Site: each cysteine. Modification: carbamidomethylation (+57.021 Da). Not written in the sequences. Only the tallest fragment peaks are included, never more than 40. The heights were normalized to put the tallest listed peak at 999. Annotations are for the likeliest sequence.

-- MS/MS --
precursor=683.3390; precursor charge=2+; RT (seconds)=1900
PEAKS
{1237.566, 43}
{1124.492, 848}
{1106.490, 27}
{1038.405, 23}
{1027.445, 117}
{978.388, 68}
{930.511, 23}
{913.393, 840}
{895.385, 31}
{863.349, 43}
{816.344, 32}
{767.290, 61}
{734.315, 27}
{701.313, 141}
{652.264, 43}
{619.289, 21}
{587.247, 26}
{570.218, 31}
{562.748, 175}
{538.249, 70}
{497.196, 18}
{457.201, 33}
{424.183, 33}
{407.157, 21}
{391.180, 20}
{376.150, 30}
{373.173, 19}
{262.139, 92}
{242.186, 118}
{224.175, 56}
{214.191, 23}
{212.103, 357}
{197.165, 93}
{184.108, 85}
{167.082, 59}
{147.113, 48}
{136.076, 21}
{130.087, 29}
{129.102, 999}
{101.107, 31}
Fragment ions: 129.102 y_1-18, 1124.492 y_9, 913.393 y_7, 212.103 int PN, 562.748 y_9(2+), 701.313 y_5, 242.186 b_2, 1027.445 y_8, 262.139 y_2, 184.108 int PN-28, 538.249 y_4, 767.290 int PDYFED, 224.175 b_2-18, 147.113 y_1, 652.264 int PDYFE, 1237.566 y_10, 424.183 int PNPD, 457.201 y_7(2+), 816.344 y_6, 895.385 y_7-18, 101.107 a_1, 376.150 int PDY, 130.087 y_1-17, 734.315 int PNPDYF, 1106.490 y_9-18, 587.247 int PNPDY, 214.191 a_2, 136.076 Y immonium, 619.289 y_10(2+), 391.180 y_3, 373.173 y_3-18
Suggested sequence: KIPNPDYFEDK - 99%
Modified residues: none; Monoisotopic mass: 1364.6612 Da; Mass error: +1.6 ppm; Explained intensity: 92%; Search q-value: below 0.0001; Measured neutral mass: 1364.663 Da; Residues whose order the peaks leave open: none

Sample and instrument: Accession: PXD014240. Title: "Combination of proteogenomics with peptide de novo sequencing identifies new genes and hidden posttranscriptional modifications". Origin (species): Sordaria macrospora. Sample conditions: strain: R19027 (wild type); genotype: wild type; genome: PRJNA391581; material: mycelium; time: 7 days; medium: BMM liquid medium; method: trypsin digestion, pH 8. Digestion protease: trypsin.